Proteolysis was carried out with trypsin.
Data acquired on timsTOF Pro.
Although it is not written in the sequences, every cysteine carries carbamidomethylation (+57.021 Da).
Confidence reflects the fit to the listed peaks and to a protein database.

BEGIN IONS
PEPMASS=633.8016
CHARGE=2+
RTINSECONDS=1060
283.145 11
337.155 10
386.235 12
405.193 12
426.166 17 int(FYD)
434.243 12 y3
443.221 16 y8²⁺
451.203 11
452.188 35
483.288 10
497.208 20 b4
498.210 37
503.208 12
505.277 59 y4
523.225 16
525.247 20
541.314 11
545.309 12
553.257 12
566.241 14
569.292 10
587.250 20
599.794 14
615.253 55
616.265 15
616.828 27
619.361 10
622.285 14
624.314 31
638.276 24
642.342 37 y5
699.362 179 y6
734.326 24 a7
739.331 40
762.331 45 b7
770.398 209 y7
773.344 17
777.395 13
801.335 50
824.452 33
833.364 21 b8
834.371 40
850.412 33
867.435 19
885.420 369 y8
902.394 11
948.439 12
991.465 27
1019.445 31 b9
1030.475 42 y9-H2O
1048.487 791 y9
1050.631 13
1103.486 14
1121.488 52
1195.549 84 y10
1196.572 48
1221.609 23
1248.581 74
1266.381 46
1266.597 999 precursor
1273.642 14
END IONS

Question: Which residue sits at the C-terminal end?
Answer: Residue: lysine (K).

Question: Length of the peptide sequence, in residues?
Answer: 11 residues long.

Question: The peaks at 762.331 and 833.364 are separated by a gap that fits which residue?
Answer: Taking the difference yields 71.033, in agreement with alanine (A), residue mass 71.037.

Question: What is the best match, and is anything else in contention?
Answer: AFYDAGHAWTK
P(correct): 99%
Other possibilities: none in contention

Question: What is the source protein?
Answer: ATP-binding Cassette (ABC) Superfamily (AM587_10006782, A0A0W8C2F9), residues 164 to 174; the same sequence is also encoded elsewhere (other genes: 3).